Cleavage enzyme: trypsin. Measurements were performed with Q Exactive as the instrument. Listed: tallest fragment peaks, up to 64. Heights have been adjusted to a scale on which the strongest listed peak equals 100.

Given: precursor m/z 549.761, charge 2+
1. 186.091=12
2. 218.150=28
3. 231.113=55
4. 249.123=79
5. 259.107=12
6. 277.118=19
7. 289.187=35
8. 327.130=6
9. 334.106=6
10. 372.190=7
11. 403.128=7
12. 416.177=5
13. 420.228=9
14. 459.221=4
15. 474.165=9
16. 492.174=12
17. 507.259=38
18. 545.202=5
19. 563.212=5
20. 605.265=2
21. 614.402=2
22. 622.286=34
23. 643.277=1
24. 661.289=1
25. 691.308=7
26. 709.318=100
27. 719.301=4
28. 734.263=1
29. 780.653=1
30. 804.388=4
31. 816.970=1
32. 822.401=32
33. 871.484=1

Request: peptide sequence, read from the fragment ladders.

The precursor at m/z 549.761, charge 2+, has a neutral mass of 1097.507 Da.

y ladder (C-terminus first), start = water + proton (19.018):
y2 218.150: +199.132 = possibly A + K
y3 289.187: +71.037 = A
y4 420.228: +131.041 = M
y5 507.259: +87.031 = S
y6 622.286: +115.027 = D
y7 709.318: +87.032 = S
y8 822.401: +113.083 = L/I
Intact peptide (MH+) less the final y ion: 276.11 = possibly E + F

Together the steps give (276.11 Da)LSDSMA(199.132 Da), with each open stretch written as its mass. Each L may be isoleucine.

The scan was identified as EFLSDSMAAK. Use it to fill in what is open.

EF weighs 276.111, for the gap of 276.11.
AK weighs 199.132, for the gap of 199.132.
The peptide's calculated mass is 1097.506 Da.

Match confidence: firm, 99%
Explained peaks: {"709.318": "y7+", "249.123": "a2+", "507.259": "y5+", "289.187": "y3+", "622.286": "y6+", "822.401": "y8+", "218.150": "y2+", "277.118": "b2+", "259.107": "b2-H2O+", "420.228": "y4+", "691.308": "y7-H2O+", "372.190": "b3-H2O+", "334.106": "internal-DSM", "459.221": "b4-H2O+", "804.388": "y8-H2O+", "605.265": "y6-NH3+"}